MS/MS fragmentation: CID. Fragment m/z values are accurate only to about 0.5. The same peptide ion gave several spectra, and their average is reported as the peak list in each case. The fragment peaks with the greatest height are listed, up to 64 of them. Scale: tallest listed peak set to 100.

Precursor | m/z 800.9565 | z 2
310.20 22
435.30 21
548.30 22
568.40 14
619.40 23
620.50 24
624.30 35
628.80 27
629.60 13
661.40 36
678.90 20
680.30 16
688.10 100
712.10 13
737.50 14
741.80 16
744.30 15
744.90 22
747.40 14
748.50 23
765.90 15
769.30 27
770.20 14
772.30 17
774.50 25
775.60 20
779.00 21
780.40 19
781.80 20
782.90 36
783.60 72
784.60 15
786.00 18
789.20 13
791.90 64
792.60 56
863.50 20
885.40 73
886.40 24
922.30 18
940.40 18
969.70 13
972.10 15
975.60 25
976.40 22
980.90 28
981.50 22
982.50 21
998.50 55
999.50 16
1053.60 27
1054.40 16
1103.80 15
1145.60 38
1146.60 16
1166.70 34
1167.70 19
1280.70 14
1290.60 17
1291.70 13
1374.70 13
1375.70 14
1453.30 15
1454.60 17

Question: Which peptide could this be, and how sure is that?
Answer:
* ILTQFLSHLLNSSK (99%)

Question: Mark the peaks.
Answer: y12++ = 688.10, y8 = 885.40, precursor-H2O++ = 791.90, y9 = 998.50, y10 = 1145.60, y6 = 661.40, b10 = 1166.70, b9 = 1053.60, y8 isotope = 886.40, y5 = 548.30, y9-NH3 = 981.50, b3-H2O = 310.20, y4 = 435.30, y7-H2O = 780.40, b10 isotope = 1167.70, b8 = 940.40, b9 isotope = 1054.40, y9 isotope = 999.50, y10 isotope = 1146.60, b11 = 1280.70, y12 = 1374.70

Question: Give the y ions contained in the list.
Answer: y4, y5, y6, y8, y9, y10 and y12.

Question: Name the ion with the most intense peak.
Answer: The ion y12++ accounts for m/z 688.10: the last 12 residues (TQFLSHLLNSSK), charge 2+.